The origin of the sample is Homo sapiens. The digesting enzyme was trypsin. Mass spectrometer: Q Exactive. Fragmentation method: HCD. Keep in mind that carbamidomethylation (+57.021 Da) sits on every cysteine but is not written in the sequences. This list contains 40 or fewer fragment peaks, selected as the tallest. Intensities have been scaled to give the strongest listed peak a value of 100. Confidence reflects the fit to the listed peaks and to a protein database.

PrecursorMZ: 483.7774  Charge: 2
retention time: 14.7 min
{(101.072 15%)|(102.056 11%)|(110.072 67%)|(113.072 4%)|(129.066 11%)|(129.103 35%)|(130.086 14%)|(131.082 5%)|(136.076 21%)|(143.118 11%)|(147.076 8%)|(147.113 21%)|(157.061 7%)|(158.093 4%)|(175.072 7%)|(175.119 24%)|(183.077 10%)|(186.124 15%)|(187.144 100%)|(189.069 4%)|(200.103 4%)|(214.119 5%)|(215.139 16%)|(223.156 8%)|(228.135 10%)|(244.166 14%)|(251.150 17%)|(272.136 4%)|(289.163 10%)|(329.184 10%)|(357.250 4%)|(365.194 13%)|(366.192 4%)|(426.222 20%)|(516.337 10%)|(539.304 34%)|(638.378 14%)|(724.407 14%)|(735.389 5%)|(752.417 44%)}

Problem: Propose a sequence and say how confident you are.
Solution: TLNVLHNR
ID confidence: secure, 99%

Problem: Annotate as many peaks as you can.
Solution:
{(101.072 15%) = unknown|(102.056 11%) = unknown|(110.072 67%) = imm. H|(113.072 4%) = unknown|(129.066 11%) = unknown|(129.103 35%) = unknown|(130.086 14%) = unknown|(131.082 5%) = unknown|(136.076 21%) = unknown|(143.118 11%) = unknown|(147.076 8%) = unknown|(147.113 21%) = unknown|(157.061 7%) = unknown|(158.093 4%) = y1-NH3|(175.072 7%) = unknown|(175.119 24%) = y1|(183.077 10%) = unknown|(186.124 15%) = NV-CO internal|(187.144 100%) = a2|(189.069 4%) = unknown|(200.103 4%) = unknown|(214.119 5%) = NV internal|(215.139 16%) = b2|(223.156 8%) = LH-CO internal|(228.135 10%) = LN internal|(244.166 14%) = unknown|(251.150 17%) = LH internal|(272.136 4%) = y2-NH3|(289.163 10%) = y2|(329.184 10%) = b3|(357.250 4%) = unknown|(365.194 13%) = LHN internal|(366.192 4%) = unknown|(426.222 20%) = y3|(516.337 10%) = unknown|(539.304 34%) = y4|(638.378 14%) = y5|(724.407 14%) = unknown|(735.389 5%) = y6-NH3|(752.417 44%) = y6}

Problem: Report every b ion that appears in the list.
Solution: b2 and b3.

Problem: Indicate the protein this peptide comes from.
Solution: CMP-N-acetylneuraminate-poly-alpha-2,8-sialyltransferase (ST8SIA4, Q92187), residues 339 to 346.

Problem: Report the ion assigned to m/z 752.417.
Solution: The m/z 752.417 peak is y6, meaning the last 6 residues (NVLHNR), charge 1+.